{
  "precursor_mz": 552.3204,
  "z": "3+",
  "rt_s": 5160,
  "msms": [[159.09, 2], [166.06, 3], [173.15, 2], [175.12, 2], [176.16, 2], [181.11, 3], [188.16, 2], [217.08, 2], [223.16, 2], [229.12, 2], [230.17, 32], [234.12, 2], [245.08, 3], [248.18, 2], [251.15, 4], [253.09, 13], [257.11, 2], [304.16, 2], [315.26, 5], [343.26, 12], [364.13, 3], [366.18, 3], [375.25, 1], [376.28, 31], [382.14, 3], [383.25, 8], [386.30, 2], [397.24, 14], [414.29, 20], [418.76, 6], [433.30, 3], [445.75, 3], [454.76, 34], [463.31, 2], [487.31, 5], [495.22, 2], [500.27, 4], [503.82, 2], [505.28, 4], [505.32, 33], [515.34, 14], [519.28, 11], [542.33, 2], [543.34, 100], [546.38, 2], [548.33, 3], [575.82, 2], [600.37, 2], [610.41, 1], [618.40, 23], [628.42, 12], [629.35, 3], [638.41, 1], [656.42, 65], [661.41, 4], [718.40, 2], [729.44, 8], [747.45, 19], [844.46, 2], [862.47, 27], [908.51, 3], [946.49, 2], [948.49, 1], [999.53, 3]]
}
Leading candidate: [+229.1629]-LAELHDELEK[+229.1629]
Certainty: 99%
Runners-up: none
Modified residues: a TMT 6/10/11-plex tag on the N-terminus and a TMT 6/10/11-plex tag on K10
Elemental formula: C68[13C]8H125N15[15N]2O23
Explained intensity: 88%
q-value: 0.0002
From protein: Solute carrier family 12 member 2 (Slc12a2, P55012)
Protein positions: 236-245
Measured neutral mass: 1653.939 Da
Cleavage: one end was not made by the enzyme
Residues the ladder does not order: none
Matched peaks: 543.34 is b3 | 656.42 is b4 | 454.76 is b6 2+ | 505.32 is y2 | 230.17 is whole tag | 376.28 is y1 | 862.47 is y5 | 618.40 is y3 | 414.29 is b2 | 747.45 is y4 | 515.34 is a3 | 397.24 is b5 2+ | 253.09 is int(HD) | 628.42 is a4 | 343.26 is b1 | 519.28 is b7 2+ | 729.44 is y4-H2O | 315.26 is a1 | 487.31 is y2-H2O | 251.15 is int(LH) | 500.27 is y6 2+ | 245.08 is int(DE) | 999.53 is y6 | 366.18 is int(LHD) | 445.75 is b6-H2O 2+ | 382.14 is int(HDE) | 364.13 is int(HDE-H2O) | 908.51 is b6 | 844.46 is y5-H2O | 386.30 is a2 | 495.22 is int(ELHD) | 217.08 is int(DE-CO) | 575.82 is b8 2+ | 223.16 is int(LH-CO) | 638.41 is b4-H2O

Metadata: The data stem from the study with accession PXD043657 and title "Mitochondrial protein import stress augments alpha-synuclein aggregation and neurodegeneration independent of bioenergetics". Source species: Mus musculus. Sample conditions: material: spinal cord, Triton X-100 insoluble fraction; extract: 0.5% Triton X-100 insoluble fraction. Digestion of the proteins employed trypsin. Instrument for these spectra: Orbitrap Fusion Lumos.